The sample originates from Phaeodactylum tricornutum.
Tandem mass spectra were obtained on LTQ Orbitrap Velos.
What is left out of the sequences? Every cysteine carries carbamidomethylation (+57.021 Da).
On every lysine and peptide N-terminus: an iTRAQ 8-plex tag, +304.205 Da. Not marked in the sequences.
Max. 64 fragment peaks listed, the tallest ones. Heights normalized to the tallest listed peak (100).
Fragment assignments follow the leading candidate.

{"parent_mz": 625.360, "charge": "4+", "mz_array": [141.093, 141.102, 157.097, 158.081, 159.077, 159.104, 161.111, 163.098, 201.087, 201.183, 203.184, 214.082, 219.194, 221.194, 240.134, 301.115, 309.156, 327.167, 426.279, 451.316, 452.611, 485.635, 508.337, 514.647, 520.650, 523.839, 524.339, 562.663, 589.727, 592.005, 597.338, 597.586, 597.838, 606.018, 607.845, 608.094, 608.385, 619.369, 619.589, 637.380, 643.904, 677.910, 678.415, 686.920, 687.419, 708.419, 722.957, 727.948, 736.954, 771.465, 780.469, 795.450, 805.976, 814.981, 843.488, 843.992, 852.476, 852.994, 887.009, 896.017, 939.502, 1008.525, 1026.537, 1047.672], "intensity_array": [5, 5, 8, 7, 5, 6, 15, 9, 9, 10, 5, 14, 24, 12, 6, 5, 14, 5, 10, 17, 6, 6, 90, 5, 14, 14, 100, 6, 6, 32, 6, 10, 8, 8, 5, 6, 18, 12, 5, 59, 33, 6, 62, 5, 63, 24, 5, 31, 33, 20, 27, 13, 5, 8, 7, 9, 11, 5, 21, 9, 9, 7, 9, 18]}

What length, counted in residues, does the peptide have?
17 amino acid residues.

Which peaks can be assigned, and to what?
524.339,b4^2
508.337,y2
687.419,b8^2
678.415,b8-H2O^2
637.380,y3
643.904,b7^2
736.954,b9^2
727.948,b9-H2O^2
780.469,b10^2
708.419,y4
887.009,b13-H2O^2
771.465,b10-H2O^2
1047.672,b4
608.385,b6^2
451.316,y1
795.450,y5
619.369,y3-H2O
852.476,y6
426.279,b2^2
939.502,y7
1026.537,y8
843.992,b12-NH3^2
896.017,b13^2
201.087,int AE
814.981,b11-H2O^2
843.488,b12-H2O^2
1008.525,y8-H2O
240.134,int PAA
159.077,int AS
327.167,int PAAS

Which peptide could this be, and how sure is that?
1. KNPVPAASVSSGSAEGK (0.99)

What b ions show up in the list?
b2, b4, b6, b7, b8, b9, b10 and b13.

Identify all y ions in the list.
y1, y2, y3, y4, y5, y6, y7 and y8.